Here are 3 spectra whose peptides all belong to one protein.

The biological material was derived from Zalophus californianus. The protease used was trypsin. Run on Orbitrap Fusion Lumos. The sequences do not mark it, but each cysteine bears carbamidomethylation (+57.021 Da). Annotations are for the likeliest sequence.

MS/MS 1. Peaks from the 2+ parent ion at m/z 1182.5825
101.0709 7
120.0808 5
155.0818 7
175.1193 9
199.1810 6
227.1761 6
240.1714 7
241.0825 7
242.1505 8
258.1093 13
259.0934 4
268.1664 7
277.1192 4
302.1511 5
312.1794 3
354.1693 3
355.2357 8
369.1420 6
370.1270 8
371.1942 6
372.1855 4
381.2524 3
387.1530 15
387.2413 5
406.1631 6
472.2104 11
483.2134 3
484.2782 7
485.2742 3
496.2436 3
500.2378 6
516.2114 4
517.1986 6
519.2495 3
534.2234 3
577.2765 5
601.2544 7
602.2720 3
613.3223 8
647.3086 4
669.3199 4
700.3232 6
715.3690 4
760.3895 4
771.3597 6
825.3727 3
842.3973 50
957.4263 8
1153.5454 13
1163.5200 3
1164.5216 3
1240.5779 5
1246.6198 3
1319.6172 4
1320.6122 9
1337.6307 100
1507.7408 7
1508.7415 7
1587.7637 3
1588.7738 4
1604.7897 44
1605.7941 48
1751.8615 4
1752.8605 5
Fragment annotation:
175.12 → y1 +R
312.18 → y2 +H
472.21 → y3 +C
601.25 → y4 +E
700.32 → y5 +V
771.36 → y6 +A
842.40 → y7 +A
957.43 → y8 +D
1153.55 → y10 +PV
577.28 → y10++
1240.58 → y11 +S
1337.63 → y12 +P
669.32 → y12++
1507.74 → y14 +GI
1604.79 → y15 +P
1751.86 → y16 +F
227.18 → b2 +LL
355.24 → b3 +Q
484.28 → b4 +E
613.32 → b5 +E
760.39 → b6 +F
825.37 → y7-NH3
1319.62 → y12-H2O
1320.61 → y12-NH3
1587.76 → y15-NH3
199.18 → a2
155.08 → internal-PG
241.08 → internal-EE-H2O
242.15 → internal-LQ
258.11 → internal-QE
259.09 → internal-EE
268.17 → internal-PGI
277.12 → internal-EF
302.15 → internal-FPG
369.14 → internal-QEE-H2O
371.19 → internal-LQE
387.15 → internal-QEE
406.16 → internal-EEF
496.24 → internal-PSPVD
500.24 → internal-LQEE
534.22 → internal-QEEF
101.07 → immonium Q
120.08 → immonium F
1508.74 → y14 M+1
1588.77 → y15-NH3 M+1
1605.79 → y15 M+1
1752.86 → y16 M+1
Peptide: LLQEEFPGIPSPVDAAVECHR (0.99)

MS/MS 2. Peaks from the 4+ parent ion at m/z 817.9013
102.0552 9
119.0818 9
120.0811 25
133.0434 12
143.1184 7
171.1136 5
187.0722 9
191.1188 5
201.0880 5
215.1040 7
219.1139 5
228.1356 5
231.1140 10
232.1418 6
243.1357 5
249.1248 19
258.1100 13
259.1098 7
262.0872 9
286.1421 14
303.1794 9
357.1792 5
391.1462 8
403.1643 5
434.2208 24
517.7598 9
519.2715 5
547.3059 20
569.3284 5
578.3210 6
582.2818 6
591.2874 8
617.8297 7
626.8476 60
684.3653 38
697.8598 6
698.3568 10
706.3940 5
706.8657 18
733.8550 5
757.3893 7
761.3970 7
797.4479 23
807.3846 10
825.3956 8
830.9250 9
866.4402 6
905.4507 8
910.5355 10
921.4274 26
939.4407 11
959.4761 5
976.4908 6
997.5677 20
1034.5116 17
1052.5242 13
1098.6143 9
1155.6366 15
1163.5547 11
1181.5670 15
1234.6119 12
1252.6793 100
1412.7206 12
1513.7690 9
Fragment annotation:
232.14 → y2 +GR
303.18 → y3 +A
434.22 → y4 +M
547.31 → y5 +I
684.37 → y6 +H
797.45 → y7 +L
910.54 → y8 +L
997.57 → y9 +S
1098.61 → y10 +T
1155.64 → y11 +G
578.32 → y11++
626.85 → y12++ +P
1412.72 → y13 +C
706.87 → y13++
1513.77 → y14 +T
757.39 → y14++
830.93 → y15++ +F
866.44 → y16++ +A
959.48 → y18++ +DA
825.40 → b8
939.44 → b9 +N
1052.52 → b10 +L
1181.57 → b11 +E
591.29 → b11++
733.86 → b14++ +AVD
697.86 → y13-H2O++
698.36 → y13-NH3++
259.11 → b2-H2O
403.16 → b4-H2O
807.38 → b8-H2O
921.43 → b9-H2O
1034.51 → b10-H2O
517.76 → b10-H2O++
1163.55 → b11-H2O
582.28 → b11-H2O++
102.06 → a1
249.12 → a2
143.12 → internal-GI-CO
171.11 → internal-GI
187.07 → internal-DA
191.12 → internal-AF-CO
201.09 → internal-EA
215.10 → internal-VD
219.11 → internal-AF
228.14 → internal-IN
243.14 → internal-LE
258.11 → internal-DAA
262.09 → internal-TC
286.14 → internal-AVD
357.18 → internal-NLE
519.27 → internal-PHGIN
120.08 → immonium F
133.04 → immonium C(cam)
Peptide: EFGSPHGINLEAVDAAFTCPGTSLLHIMAGR (0.99)

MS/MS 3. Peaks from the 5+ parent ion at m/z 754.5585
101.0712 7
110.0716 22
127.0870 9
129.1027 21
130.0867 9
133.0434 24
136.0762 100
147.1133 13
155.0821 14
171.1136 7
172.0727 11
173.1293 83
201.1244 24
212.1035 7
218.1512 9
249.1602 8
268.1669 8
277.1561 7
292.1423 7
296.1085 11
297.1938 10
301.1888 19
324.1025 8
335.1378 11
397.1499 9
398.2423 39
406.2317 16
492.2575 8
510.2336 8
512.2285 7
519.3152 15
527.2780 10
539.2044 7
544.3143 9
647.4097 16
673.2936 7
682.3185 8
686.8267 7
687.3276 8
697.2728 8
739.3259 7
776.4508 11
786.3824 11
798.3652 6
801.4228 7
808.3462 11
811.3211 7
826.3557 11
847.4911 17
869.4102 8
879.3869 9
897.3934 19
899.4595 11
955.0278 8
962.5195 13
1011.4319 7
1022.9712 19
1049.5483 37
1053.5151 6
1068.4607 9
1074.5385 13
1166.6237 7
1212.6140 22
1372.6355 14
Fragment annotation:
147.11 → y1 +K
218.15 → y2 +A
406.23 → y4 +ST
519.32 → y5 +L
647.41 → y6 +K
776.45 → y7 +E
847.49 → y8 +A
962.52 → y9 +D
1049.55 → y10 +S
1212.61 → y11 +Y
1372.64 → y12 +C
686.83 → y12++
1022.97 → y18++
682.32 → y18+++
201.12 → b2 +SL
492.26 → b5 +GPH
739.33 → b7 +SC
826.36 → b8 +S
897.39 → b9 +A
1011.43 → b10 +N
1068.46 → b11 +G
129.10 → y1-H2O
130.09 → y1-NH3
301.19 → y3-H2O
808.35 → b8-H2O
879.39 → b9-H2O
173.13 → a2
127.09 → internal-GP-CO
155.08 → internal-GP
171.11 → internal-LG
172.07 → internal-NG
212.10 → internal-GPG
249.16 → internal-LY-CO
268.17 → internal-LGP
277.16 → internal-LY
292.14 → internal-GPH
296.11 → internal-YC-CO
324.10 → internal-YC
397.15 → internal-HGSD
544.31 → internal-PGLYL
110.07 → immonium H
133.04 → immonium C(cam)
136.08 → immonium Y
687.33 → y12++ M+1
Peptide: SLGPHSCSANGPGLYLIHGSDLYCYSDAEKLSTAK (0.99)

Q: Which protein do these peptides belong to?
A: Hemopexin (HPX, A0A6J2C3G1).

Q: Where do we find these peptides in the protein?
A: LLQEEFPGIPSPVDAAVECHR (132-152), EFGSPHGINLEAVDAAFTCPGTSLLHIMAGR (349-379), SLGPHSCSANGPGLYLIHGSDLYCYSDAEKLSTAK (413-447).

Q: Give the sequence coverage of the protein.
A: Coverage 19% (87/463 residues).